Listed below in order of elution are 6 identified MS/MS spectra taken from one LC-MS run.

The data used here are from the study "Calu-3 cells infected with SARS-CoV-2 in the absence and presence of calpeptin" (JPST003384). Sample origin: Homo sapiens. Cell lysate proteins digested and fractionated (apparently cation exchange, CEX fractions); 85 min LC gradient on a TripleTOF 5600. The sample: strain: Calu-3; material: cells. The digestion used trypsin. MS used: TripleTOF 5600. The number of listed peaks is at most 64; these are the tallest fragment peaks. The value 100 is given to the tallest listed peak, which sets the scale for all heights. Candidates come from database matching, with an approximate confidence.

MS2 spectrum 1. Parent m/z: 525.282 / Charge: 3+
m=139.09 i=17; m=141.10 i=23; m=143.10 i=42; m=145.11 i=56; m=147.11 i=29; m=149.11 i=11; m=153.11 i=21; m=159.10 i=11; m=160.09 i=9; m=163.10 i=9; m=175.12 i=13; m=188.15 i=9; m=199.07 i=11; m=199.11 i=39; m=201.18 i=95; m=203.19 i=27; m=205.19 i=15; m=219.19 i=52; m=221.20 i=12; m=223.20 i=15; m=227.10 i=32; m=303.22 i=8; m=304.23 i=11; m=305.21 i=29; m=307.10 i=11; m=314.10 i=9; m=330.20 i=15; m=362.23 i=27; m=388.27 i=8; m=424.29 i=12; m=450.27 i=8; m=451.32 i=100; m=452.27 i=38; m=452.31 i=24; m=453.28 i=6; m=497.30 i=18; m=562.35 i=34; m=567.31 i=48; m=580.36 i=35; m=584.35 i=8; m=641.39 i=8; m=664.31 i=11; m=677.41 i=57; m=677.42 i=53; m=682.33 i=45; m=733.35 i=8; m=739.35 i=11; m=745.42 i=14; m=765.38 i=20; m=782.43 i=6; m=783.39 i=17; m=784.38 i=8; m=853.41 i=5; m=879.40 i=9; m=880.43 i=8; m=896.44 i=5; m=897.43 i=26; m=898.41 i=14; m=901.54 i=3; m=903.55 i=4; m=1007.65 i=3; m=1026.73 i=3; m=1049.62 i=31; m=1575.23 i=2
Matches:
* (itraq8)-FDDTNPEK(itraq8) (confident, 99%)
Assigned peaks: {"cleaved tag": 305.21, "y3-H2O^2+": 330.20, "a1": 424.29, "y1": 451.32, "b1": 452.27, "y2-H2O": 562.35, "b2": 567.31, "y2": 580.36, "y3": 677.42, "b3": 682.33, "b4-H2O": 765.38, "b4": 783.39, "b5-H2O": 879.40, "b5": 897.43}

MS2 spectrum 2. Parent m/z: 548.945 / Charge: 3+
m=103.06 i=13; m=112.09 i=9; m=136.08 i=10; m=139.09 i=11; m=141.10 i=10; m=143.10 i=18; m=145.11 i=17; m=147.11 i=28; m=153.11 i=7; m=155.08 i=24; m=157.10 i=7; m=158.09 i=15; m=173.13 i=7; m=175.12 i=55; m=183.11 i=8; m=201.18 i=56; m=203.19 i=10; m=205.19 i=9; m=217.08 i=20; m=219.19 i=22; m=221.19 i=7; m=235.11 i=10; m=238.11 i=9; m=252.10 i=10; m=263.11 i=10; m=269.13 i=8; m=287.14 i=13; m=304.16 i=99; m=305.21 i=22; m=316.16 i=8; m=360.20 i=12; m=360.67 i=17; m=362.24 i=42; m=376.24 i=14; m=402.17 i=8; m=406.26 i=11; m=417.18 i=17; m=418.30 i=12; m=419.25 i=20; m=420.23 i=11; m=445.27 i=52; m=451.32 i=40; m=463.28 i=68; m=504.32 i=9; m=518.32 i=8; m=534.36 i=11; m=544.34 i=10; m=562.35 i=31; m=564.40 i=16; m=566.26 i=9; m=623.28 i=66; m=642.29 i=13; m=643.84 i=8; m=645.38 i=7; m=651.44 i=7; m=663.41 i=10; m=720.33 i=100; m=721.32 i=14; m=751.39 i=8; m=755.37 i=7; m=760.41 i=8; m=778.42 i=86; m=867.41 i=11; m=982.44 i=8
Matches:
* (itraq8)-GTVTDFPGFDER (confident, 99%)
Assigned peaks: {"PG internal": 155.08, "y1-NH3": 158.09, "y1": 175.12, "TD internal": 217.08, "y2-NH3": 287.14, "y2": 304.16, "y6^2+": 360.67, "b1": 362.24, "y3-NH3": 402.17, "DFPG internal": 417.18, "b2-H2O": 445.27, "b2": 463.28, "a3": 534.36, "b3-H2O": 544.34, "b3": 562.35, "y4": 566.26, "y5": 623.28, "y11^2+": 642.29, "b4-H2O": 645.38, "y6": 720.33, "b5-H2O": 760.41, "b5": 778.42, "y7": 867.41, "y8": 982.44}

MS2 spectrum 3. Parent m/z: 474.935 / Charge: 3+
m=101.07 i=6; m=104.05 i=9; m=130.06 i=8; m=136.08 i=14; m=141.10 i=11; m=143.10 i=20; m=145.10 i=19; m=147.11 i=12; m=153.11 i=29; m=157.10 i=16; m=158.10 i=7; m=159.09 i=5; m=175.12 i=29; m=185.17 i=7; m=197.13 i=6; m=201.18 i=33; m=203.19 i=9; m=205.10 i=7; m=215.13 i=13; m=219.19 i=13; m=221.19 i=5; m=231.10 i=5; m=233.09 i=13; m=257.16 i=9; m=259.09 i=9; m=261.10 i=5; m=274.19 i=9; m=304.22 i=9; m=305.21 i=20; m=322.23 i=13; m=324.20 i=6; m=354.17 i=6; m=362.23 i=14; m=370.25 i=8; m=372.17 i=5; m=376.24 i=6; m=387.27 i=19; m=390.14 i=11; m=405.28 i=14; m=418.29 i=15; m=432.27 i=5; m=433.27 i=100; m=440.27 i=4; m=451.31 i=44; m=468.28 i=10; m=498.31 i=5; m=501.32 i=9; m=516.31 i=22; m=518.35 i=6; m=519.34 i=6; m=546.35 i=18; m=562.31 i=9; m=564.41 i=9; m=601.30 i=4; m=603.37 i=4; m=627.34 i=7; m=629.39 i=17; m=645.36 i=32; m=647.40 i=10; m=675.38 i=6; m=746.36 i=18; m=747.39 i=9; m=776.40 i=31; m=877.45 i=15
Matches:
* (itraq8)-QITMEELVR (confident, 99%)
Assigned peaks: {"M immonium": 104.05, "y1-NH3": 158.10, "y1": 175.12, "TM-CO internal": 205.10, "TM internal": 233.09, "y2-NH3": 257.16, "y2": 274.19, "cleaved tag": 305.21, "y3-NH3": 370.25, "EEL internal": 372.17, "y3": 387.27, "a1": 405.28, "b1": 433.27, "y4-H2O": 498.31, "y4": 516.31, "a2": 518.35, "b2": 546.35, "y5-H2O": 627.34, "b3-H2O": 629.39, "y5": 645.36, "b3": 647.40, "y6": 776.40, "y7": 877.45}

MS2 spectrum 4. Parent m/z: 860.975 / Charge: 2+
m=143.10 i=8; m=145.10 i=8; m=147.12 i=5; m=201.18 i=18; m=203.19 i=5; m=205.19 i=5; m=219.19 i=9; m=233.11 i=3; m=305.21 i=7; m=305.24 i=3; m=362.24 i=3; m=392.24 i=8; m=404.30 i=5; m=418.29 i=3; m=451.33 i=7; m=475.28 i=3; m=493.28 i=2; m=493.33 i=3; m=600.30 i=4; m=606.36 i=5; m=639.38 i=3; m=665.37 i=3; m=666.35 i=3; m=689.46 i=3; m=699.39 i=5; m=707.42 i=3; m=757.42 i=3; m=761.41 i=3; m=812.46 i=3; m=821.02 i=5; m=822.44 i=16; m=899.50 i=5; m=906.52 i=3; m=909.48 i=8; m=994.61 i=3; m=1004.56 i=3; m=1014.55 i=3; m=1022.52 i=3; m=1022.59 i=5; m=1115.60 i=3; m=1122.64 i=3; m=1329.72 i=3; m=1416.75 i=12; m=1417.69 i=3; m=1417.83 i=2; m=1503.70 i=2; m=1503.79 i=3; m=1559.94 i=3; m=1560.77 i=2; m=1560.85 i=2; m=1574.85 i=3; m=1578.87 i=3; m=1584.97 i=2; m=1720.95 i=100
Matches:
* (itraq8)-STLTDSLVC(mmts)K(itraq8) (confident, 99%)
Assigned peaks: {"b1": 392.24, "y1": 451.33, "b2-H2O": 475.28, "y3": 699.39, "b4": 707.42, "y4": 812.46, "b5": 822.44, "y5": 899.50, "b6": 909.48, "b7-H2O": 1004.56, "b7": 1022.59, "y9": 1329.72}

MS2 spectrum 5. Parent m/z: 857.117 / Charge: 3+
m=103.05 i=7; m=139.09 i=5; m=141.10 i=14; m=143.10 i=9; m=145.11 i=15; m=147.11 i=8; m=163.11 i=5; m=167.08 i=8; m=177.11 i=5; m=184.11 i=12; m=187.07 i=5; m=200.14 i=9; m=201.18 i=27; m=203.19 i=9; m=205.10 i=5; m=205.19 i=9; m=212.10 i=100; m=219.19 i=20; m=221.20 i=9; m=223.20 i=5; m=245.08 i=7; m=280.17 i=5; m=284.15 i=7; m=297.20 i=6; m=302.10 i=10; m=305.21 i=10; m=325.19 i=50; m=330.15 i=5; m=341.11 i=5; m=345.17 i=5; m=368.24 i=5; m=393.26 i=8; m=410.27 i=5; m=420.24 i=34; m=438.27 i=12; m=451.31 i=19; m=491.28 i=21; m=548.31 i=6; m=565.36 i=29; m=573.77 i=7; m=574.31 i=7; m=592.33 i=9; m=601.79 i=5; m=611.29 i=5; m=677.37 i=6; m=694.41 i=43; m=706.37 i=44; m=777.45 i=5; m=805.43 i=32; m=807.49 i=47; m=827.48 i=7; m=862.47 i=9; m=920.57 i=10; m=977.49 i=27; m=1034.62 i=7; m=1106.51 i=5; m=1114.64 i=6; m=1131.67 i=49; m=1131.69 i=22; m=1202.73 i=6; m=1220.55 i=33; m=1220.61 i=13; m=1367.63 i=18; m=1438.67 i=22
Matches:
* (itraq8)-DATNVGDEGGFAPNILENK(itraq8) (confident, 99%)
Assigned peaks: {"PN-CO internal": 184.11, "GF internal": 205.10, "PN internal": 212.10, "DE internal": 245.08, "cleaved tag": 305.21, "PNI internal": 325.19, "b1": 420.24, "y1": 451.31, "b2": 491.28, "y2": 565.36, "b3-H2O": 574.31, "b3": 592.33, "y3-NH3": 677.37, "y3": 694.41, "b4": 706.37, "b5": 805.43, "y4": 807.49, "b6": 862.47, "y5": 920.57, "b7": 977.49, "y6": 1034.62, "b8": 1106.51, "y7-NH3": 1114.64, "y7": 1131.67, "b10": 1220.55, "b11": 1367.63, "b12": 1438.67}

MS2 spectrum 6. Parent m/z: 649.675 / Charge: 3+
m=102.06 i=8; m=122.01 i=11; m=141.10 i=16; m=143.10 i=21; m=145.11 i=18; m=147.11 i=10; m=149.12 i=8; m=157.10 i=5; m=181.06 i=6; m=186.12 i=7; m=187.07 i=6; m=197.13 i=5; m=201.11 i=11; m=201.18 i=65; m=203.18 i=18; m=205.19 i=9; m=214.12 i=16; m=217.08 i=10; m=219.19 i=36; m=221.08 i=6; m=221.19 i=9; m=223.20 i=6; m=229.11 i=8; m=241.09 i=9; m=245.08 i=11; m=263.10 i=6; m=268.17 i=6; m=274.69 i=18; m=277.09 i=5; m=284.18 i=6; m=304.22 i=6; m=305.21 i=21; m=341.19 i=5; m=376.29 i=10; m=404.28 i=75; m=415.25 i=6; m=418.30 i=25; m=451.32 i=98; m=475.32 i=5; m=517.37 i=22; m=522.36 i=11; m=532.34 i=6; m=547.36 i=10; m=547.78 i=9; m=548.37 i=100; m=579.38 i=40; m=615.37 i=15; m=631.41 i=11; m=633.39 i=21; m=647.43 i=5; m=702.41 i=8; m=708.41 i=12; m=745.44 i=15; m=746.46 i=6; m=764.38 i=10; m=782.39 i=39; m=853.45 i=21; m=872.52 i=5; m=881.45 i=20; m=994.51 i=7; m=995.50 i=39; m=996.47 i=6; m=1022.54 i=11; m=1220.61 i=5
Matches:
* (itraq8)-LGGTC(mmts)VNVGC(mmts)VPK(itraq8) (confident, 99%)
Assigned peaks: {"y2^2+": 274.69, "cleaved tag": 305.21, "b1": 418.30, "y1": 451.32, "b2": 475.32, "b3": 532.34, "y2": 548.37, "b4-H2O": 615.37, "b4": 633.39, "b5-H2O": 764.38, "b5": 782.39, "y5": 853.45, "b6": 881.45, "b7": 995.50}